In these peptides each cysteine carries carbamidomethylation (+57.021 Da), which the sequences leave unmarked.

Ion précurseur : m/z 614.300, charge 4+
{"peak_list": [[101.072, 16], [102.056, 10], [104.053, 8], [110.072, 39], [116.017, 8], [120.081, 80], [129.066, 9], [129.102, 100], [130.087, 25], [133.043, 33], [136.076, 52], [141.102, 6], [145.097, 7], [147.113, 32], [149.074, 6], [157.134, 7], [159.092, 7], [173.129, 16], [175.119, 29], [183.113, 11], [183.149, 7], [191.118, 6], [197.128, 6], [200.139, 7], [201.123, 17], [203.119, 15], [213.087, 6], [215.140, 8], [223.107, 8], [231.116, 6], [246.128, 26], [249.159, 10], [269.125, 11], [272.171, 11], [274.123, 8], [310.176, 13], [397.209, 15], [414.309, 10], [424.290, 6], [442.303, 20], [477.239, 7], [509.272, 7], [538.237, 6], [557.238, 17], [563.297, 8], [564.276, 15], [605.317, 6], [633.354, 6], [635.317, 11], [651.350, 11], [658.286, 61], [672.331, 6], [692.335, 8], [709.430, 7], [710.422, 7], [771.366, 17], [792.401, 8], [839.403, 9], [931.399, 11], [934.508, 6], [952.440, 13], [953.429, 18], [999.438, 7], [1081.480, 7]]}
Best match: KITVPGNFQGHSGAQCITCSYK selected as M+1
Match probability: 0.90
PTMs: only the fixed ones; Theoretical neutral mass: 2452.1627 Da; Cleavages seen: 9 of 21; Source protein: FACT complex subunit SSRP1 (SSRP1, Q08945); Position in protein: 325-346; Species: Homo sapiens; Precursor neutral mass: 2453.171 Da (M+1 peak); Order not fixed by the main ion series: K1-V4, P5-N7, F8-Q15
Assigned peaks:
- y1-H2O, 129.102
- imm(F), 120.081
- y5, 658.286
- imm(Y), 136.076
- imm(H), 110.072
- imm(C(cam)), 133.043
- y1, 147.113
- y1-NH3, 130.087
- b4, 442.303
- y4, 557.238
- y6, 771.366
- imm(Q), 101.072
- y3, 397.209
- y2, 310.176
- y7, 931.399
- internal PGN, 269.125
- a4, 414.309
- b7, 710.422
- b4-H2O, 424.290

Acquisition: Species: Homo sapiens. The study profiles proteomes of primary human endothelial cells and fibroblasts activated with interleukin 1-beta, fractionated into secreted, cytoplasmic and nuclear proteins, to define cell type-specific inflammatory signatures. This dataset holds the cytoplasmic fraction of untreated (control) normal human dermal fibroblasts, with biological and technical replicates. Sample conditions: material: primary fibroblasts; treatment: untreated control; extract: cytoplasmic fraction; method: LC-MS/MS data-dependent, Q Exactive, label-free. Proteins were digested with trypsin. Spectra were acquired by HCD fragmentation.